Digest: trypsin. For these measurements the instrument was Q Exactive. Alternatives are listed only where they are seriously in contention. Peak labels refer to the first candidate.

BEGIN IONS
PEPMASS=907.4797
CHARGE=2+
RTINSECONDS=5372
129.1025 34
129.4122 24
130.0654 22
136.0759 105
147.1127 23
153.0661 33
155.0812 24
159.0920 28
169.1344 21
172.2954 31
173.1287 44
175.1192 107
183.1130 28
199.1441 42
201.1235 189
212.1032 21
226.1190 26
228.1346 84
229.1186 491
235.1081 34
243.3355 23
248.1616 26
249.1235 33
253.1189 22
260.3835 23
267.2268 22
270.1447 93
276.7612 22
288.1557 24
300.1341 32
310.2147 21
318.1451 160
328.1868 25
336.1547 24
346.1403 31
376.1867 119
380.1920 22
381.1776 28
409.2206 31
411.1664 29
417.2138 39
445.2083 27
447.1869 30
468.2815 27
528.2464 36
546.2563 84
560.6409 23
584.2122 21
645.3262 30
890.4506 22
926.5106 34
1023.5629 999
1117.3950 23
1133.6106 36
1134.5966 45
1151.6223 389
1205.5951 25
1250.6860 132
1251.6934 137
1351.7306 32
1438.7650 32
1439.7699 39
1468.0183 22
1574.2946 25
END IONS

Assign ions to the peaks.
136.0759: imm. Y
175.1192: y(1)
201.1235: a(2)
226.1190: int(QP)
228.1346: int(VQ)
229.1186: b(2)
235.1081: int(FS)
270.1447: int(STV-H2O)
288.1557: int(STV)
318.1451: int(FST-H2O)
336.1547: int(FST)
376.1867: b(3)
409.2206: y(3)
445.2083: b(4)-H2O
468.2815: int(PSGLL)
546.2563: b(5)-H2O
645.3262: b(6)-H2O
926.5106: y(8)
1023.5629: y(9)
1133.6106: y(10)-H2O
1134.5966: y(10)-NH3
1151.6223: y(10)
1250.6860: y(11)
1251.6934: y(11) iso1
1351.7306: y(12)
1438.7650: y(13)
1439.7699: y(13) iso1

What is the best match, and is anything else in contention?
VEFSTVQPSGLLFYAR (0.99)